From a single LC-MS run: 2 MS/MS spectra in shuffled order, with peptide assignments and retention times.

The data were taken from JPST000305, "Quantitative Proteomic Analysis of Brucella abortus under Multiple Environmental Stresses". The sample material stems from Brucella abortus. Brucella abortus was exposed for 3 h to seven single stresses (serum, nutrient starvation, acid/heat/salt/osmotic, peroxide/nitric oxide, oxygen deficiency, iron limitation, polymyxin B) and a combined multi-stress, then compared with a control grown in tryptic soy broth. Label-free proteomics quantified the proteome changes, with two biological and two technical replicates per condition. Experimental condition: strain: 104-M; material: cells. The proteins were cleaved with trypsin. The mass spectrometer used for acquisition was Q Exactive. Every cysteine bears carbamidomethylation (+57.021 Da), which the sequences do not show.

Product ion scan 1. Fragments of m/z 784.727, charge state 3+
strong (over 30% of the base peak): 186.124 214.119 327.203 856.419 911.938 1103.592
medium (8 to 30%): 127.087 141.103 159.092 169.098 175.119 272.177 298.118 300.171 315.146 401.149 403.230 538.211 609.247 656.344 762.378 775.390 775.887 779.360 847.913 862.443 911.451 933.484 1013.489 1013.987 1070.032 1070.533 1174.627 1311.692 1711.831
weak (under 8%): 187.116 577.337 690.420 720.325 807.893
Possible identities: {"NVLWQPGMDHAGIATQMVVER": 0.99}
Peaks accounted for:
ion	m/z
y16^2	856.419
a2	186.124
b2	214.119
y17-NH3^2	911.938
y10	1103.592
b3	327.203
y8	933.484
y11	1174.627
y16	1711.831
y17-H2O^2	911.451
y12	1311.692
internal LW	300.171
y19^2 isotope	1070.533
y7	862.443
internal PGMD	401.149
imm. W	159.092
y1	175.119
y12^2	656.344
internal PGMDHA	609.247
y18^2 isotope	1013.987
internal WQ	315.146
internal PGMDH	538.211
y3	403.230
y16-NH3^2	847.913
y18^2	1013.489
internal LW-CO	272.177
y19^2	1070.032
y15^2	807.893
Eluted at 58.4 min

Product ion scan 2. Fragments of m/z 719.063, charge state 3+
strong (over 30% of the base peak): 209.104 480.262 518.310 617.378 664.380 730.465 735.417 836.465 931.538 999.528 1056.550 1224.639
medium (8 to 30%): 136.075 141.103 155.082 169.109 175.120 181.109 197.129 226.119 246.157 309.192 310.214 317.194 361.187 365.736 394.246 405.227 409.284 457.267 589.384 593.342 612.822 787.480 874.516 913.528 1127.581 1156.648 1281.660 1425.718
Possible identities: {"HAPVIVIGSGPAGYTAAIYAAR": 0.99}
Peaks accounted for:
ion	m/z
b6	617.378
y8	836.465
y10	1056.550
y7	735.417
b2	209.104
b5	518.310
y6	664.380
y12	1224.639
y9	999.528
b10	931.538
y4	480.262
b7	730.465
y11	1127.581
y5	593.342
imm. Y	136.075
b10-H2O	913.528
y1	175.120
internal PVI	310.214
y12^2	612.822
b6^2	309.192
b13	1156.648
y15	1425.718
internal PVIV	409.284
a2	181.109
y13	1281.660
internal GPA	226.119
b10-H2O^2	457.267
b7^2	365.736
b4	405.227
internal PV	197.129
b9	874.516
b8	787.480
y3	317.194
b8^2	394.246
internal GP	155.082
a6	589.384
y2	246.157
Eluted at 58.6 min